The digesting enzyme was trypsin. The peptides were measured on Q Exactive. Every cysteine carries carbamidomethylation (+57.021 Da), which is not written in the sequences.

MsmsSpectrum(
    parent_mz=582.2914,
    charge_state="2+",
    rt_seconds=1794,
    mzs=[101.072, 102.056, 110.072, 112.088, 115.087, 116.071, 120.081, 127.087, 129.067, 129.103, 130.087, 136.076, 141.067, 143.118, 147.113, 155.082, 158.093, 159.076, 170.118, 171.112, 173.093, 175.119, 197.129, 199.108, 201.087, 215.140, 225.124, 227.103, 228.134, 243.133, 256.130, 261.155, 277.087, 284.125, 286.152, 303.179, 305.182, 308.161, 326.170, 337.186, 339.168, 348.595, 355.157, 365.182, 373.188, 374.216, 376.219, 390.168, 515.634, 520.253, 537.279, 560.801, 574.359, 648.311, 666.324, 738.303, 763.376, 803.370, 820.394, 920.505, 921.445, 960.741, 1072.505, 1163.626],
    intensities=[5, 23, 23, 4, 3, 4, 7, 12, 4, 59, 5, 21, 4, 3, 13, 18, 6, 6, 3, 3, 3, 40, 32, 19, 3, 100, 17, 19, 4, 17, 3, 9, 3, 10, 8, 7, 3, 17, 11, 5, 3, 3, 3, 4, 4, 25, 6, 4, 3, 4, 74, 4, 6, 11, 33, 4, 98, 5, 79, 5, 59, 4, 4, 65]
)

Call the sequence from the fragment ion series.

Precursor m/z = 582.2914, charge = 2+, neutral mass = 1162.568 Da.

y ladder (C-terminus first), start = water + proton (19.018):
y1 175.119: +156.101 = R
y2 303.179: +128.060 = Q
y3 374.216: +71.037 = A
y4 537.279: +163.063 = Y
y5 666.324: +129.045 = E
y6 763.376: +97.052 = P
y7 820.394: +57.018 = G
y8 921.445: +101.051 = T
From the last y ion to the intact peptide (MH+): 242.13 = maybe E + L/I, or K + N; order not shown

Combined: [gap 242.13]TGPEYAQR. These steps give only the mass of each gap.

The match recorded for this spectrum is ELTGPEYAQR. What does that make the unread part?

- EL: calculated 242.127, observed 242.13
Calculated mass 1162.562 Da; observed 1162.568 Da.

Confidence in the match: 99%
Fragment ions: a(2) at 215.14; y(6) at 763.38; y(7) at 820.39; y(4) at 537.28; y(8) at 921.45; y(1) at 175.12; y(5) at 666.32; y(3) at 374.22; a(1) at 102.06; Y immonium at 136.08; int(PE) at 227.10; int(PE-CO) at 199.11; int(GP) at 155.08; b(2) at 243.13; b(2)-H2O at 225.12; int(GP-CO) at 127.09; b(3)-H2O at 326.17; y(5)-H2O at 648.31; int(GPE) at 284.13; y(2)-NH3 at 286.15; y(2) at 303.18; y(1)-NH3 at 158.09; int(TG) at 159.08; y(7)-NH3 at 803.37; Q immonium at 101.07; R-NH3 immonium at 112.09; y(4)-NH3 at 520.25; int(TG-H2O) at 141.07; int(PEY) at 390.17; y(6)-H2O++ at 373.19; int(TGP) at 256.13